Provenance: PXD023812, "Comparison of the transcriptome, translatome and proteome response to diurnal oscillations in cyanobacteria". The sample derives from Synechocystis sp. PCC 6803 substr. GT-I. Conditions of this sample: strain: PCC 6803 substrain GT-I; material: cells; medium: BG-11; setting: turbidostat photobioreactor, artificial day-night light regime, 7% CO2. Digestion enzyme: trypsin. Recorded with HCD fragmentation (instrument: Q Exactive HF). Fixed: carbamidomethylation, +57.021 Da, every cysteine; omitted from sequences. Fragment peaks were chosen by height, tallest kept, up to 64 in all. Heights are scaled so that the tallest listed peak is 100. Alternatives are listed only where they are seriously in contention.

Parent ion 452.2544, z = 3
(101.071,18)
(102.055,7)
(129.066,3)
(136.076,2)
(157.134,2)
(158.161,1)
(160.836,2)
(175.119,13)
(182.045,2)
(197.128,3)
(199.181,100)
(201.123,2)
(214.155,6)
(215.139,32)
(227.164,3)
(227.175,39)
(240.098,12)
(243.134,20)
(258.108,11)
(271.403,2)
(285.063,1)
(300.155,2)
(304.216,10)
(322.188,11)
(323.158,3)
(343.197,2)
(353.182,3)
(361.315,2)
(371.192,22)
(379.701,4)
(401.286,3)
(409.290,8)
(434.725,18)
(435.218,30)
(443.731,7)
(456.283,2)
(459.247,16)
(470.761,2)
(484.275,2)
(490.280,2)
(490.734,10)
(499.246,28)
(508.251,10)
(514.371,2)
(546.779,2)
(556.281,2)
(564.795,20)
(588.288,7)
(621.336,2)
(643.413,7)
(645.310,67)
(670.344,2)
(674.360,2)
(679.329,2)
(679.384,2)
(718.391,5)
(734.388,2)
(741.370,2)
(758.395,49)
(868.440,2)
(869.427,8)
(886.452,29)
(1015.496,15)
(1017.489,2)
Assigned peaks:
ion	m/z
y(1) +R	175.119
y(2) +F	322.188
y(3) +H	459.247
y(4) +E	588.288
y(5) +G	645.310
y(5)^2	323.158
y(6) +L	758.395
y(6)^2	379.701
y(7) +Q	886.452
y(7)^2	443.731
y(8) +E	1015.496
y(8)^2	508.251
y(9)^2 +L	564.795
y(10)^2 +L	621.336
b(2) +LL	227.175
y(6)-NH3	741.370
y(6)-NH3^2	371.192
y(7)-H2O	868.440
y(7)-NH3	869.427
y(7)-H2O^2	434.725
y(7)-NH3^2	435.218
y(8)-H2O^2	499.246
y(9)-NH3^2	556.281
a(2)	199.181
LE-CO internal	215.139
EQ-H2O internal	240.098
LE internal	243.134
EQ internal	258.108
LGE internal	300.155
LLEQ internal	484.275
imm(Q)	101.071
imm(E)	102.055
Top hit: LLLEQLGEHFR
Reliability: 0.99
Monoisotopic mass: 1353.7405 Da; Precursor mass error: +0.7 ppm; Explained intensity: 86%; Organism: Synechocystis sp.